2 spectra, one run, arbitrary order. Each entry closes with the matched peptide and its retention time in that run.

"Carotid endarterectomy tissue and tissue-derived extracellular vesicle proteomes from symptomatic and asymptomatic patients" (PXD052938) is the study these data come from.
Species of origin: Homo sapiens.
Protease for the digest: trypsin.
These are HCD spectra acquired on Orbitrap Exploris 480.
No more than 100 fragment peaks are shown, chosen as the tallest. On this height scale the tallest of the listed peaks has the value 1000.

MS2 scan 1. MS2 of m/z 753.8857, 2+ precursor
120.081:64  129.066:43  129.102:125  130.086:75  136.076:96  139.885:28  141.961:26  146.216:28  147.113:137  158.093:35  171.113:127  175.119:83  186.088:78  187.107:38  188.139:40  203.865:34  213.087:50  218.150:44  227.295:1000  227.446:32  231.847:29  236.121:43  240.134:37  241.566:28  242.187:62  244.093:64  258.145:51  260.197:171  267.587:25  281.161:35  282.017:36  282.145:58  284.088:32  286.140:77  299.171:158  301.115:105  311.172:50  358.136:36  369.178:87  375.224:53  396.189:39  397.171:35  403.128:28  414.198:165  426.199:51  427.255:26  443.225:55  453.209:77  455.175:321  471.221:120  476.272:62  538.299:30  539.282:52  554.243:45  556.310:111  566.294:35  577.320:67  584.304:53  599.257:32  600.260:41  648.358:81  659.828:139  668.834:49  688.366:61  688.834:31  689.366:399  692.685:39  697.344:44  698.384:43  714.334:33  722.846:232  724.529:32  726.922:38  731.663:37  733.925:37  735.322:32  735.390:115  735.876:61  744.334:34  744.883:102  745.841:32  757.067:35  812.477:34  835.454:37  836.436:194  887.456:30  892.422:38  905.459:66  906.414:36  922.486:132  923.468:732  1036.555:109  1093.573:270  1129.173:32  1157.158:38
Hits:
* IGQDGISTSATTN(deam)LK, probability 0.99
Fragment assignments:
m/z 147.113: y1 +K
m/z 260.197: y2 +L
m/z 375.224: y3 +N(deam)
m/z 476.272: y4 +T
m/z 577.320: y5 +T
m/z 648.358: y6 +A
m/z 735.390: y7 +S
m/z 836.436: y8 +T
m/z 923.468: y9 +S
m/z 1036.555: y10 +I
m/z 1093.573: y11 +G
m/z 668.834: y13^2 +QD
m/z 697.344: y14^2 +G
m/z 171.113: b2 +IG
m/z 299.171: b3 +Q
m/z 414.198: b4 +D
m/z 471.221: b5 +G
m/z 584.304: b6 +I
m/z 129.102: y1-H2O
m/z 130.086: y1-NH3
m/z 242.187: y2-H2O
m/z 905.459: y9-H2O
m/z 659.828: y13-H2O^2
m/z 688.834: y14-NH3^2
m/z 281.161: b3-H2O
m/z 282.145: b3-NH3
m/z 396.189: b4-H2O
m/z 397.171: b4-NH3
m/z 453.209: b5-H2O
m/z 566.294: b6-H2O
m/z 443.225: a5
m/z 556.310: a6
m/z 744.883: parent-H2O^2
m/z 158.093: internal GQ-CO
m/z 186.088: internal GQ
m/z 240.134: internal GIS-H2O
m/z 244.093: internal QD
m/z 258.145: internal GIS
m/z 286.140: internal DGI
m/z 301.115: internal GQD
m/z 358.136: internal GQDG
Elution time: 32.6 minutes

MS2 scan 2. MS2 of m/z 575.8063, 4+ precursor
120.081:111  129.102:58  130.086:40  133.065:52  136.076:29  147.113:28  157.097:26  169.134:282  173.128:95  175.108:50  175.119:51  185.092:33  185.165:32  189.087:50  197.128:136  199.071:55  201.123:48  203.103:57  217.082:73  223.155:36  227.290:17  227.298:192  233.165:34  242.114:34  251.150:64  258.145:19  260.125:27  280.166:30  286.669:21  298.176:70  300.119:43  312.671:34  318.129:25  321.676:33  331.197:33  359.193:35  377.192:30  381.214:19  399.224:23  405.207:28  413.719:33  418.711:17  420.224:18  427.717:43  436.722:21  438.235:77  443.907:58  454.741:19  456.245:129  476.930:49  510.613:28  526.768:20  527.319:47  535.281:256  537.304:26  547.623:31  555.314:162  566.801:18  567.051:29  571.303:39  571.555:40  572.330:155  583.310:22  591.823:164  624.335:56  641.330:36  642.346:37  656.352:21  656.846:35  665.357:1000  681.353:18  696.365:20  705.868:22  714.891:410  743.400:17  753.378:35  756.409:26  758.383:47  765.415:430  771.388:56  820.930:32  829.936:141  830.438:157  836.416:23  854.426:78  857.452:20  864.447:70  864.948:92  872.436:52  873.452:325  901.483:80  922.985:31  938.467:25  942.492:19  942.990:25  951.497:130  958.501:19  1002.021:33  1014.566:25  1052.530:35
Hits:
* PVTTGVSETVFLPREDHLFR, probability 0.99
Fragment assignments:
m/z 175.119: y1 +R
m/z 572.330: y4 +HLF
m/z 286.669: y4^2
m/z 535.281: y8^2
m/z 591.823: y9^2 +L
m/z 665.357: y10^2 +F
m/z 443.907: y10^3
m/z 714.891: y11^2 +V
m/z 476.930: y11^3
m/z 765.415: y12^2 +T
m/z 510.613: y12^3
m/z 829.936: y13^2 +E
m/z 873.452: y14^2 +S
m/z 922.985: y15^2 +V
m/z 951.497: y16^2 +G
m/z 1002.021: y17^2 +T
m/z 197.128: b2 +PV
m/z 298.176: b3 +T
m/z 399.224: b4 +T
m/z 456.245: b5 +G
m/z 555.314: b6 +V
m/z 642.346: b7 +S
m/z 771.388: b8 +E
m/z 872.436: b9 +T
m/z 864.948: b16^2
m/z 526.768: y8-NH3^2
m/z 583.310: y9-NH3^2
m/z 656.352: y10-H2O^2
m/z 656.846: y10-NH3^2
m/z 756.409: y12-H2O^2
m/z 820.930: y13-H2O^2
m/z 864.447: y14-H2O^2
m/z 942.492: y16-H2O^2
m/z 942.990: y16-NH3^2
m/z 280.166: b3-H2O
m/z 381.214: b4-H2O
m/z 438.235: b5-H2O
m/z 537.304: b6-H2O
m/z 624.335: b7-H2O
m/z 753.378: b8-H2O
m/z 854.426: b9-H2O
m/z 169.134: a2
m/z 527.319: a6
m/z 571.303: parent-H2O^4
m/z 571.555: parent-NH3^4
m/z 129.102: internal GV-CO
m/z 157.097: internal GV
m/z 173.128: internal VT-CO
m/z 175.108: internal TT-CO
m/z 185.092: internal TT-H2O
m/z 189.087: internal SE-CO
m/z 199.071: internal SE-H2O
m/z 201.123: internal VT
m/z 203.103: internal TT
m/z 217.082: internal SE
m/z 223.155: internal HL-CO
m/z 242.114: internal TTG-H2O
m/z 251.150: internal HL
m/z 258.145: internal TGV
m/z 260.125: internal TTG
m/z 300.119: internal SET-H2O
m/z 318.129: internal SET
m/z 359.193: internal VTTG
m/z 120.081: Imm-F
m/z 830.438: y13^2 13C
Elution time: 55.4 minutes